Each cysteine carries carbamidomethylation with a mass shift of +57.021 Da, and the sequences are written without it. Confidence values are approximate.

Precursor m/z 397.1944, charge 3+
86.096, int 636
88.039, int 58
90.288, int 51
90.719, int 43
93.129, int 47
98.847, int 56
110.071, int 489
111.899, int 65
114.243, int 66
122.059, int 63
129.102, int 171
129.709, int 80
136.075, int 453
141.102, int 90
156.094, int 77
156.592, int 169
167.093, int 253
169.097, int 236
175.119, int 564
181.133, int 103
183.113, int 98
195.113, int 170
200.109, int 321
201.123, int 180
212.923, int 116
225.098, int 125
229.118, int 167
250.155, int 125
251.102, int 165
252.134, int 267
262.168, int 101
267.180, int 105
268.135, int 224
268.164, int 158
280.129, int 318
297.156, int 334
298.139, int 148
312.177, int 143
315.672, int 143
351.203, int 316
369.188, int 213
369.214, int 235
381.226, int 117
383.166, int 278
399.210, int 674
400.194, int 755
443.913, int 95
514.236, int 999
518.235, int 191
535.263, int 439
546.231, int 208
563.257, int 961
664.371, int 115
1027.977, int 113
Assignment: QRDYIDSHR
Assignment confidence: 0.99
Other candidates: nothing close
PTMs: none | Molecular formula: C49H76N18O17 | Calculated mass: 1188.5636 Da | Error: -1.9 ppm | Share of listed intensity explained: 59% | Cleavages seen: 6 of 8 | Organism: Prevotella intermedia | Neutral mass: 1188.561 Da
Interpreted peaks:
Imm-L/I 86.096
Imm-D 88.039
Imm-H 110.071
Imm-Y 136.075
y2++ 156.592
y1 175.119
y3++ 200.109
internal ID-CO 201.123
internal SH 225.098
internal ID 229.118
y2 312.177
b3-NH3 383.166
y3 399.210
b3 400.194
y4 514.236
a4 535.263
b4-NH3 546.231
b4 563.257

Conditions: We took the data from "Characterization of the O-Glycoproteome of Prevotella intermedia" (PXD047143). This one is from Prevotella intermedia ATCC 25611 = DSM 20706. Conditions of this sample: strain: ATCC 25611. The sample was digested using trypsin. Tandem mass spectra were obtained on Orbitrap Fusion Lumos.